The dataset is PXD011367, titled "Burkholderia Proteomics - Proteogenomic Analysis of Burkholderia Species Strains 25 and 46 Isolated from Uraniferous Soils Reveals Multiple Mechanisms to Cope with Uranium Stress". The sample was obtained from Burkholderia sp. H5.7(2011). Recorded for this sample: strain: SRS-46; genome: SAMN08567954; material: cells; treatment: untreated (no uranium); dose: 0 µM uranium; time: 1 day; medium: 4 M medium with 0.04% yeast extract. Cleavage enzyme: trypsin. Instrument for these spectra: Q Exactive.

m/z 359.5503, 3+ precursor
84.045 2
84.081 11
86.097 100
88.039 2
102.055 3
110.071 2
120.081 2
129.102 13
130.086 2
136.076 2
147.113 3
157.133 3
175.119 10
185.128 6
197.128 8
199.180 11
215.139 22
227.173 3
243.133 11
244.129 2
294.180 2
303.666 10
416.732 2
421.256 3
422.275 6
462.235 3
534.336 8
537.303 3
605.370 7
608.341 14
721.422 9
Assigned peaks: 84.045 immonium E-H2O, 84.081 immonium K-NH3, 86.097 immonium L/I, 88.039 immonium D, 102.055 immonium E, 120.081 immonium F, 129.102 y1-H2O, 130.086 y1-NH3, 147.113 y1, 157.133 internal-IA-CO, 185.128 internal-IA, 199.180 a2, 215.139 internal-LE-CO, 227.173 b2, 243.133 internal-LE, 244.129 internal-DK, 294.180 y2, 416.732 y7-H2O²⁺, 422.275 y3, 462.235 internal-ADKF, 537.303 y4, 608.341 y5, 721.422 y6
Possible peptides:
#1 LLEIADKFK [0.99]
Modifications: none
Formula: C51H85N11O14
Share of listed intensity explained: 83%
Neutral mass: 1075.629 Da
Order not shown by the fragments: none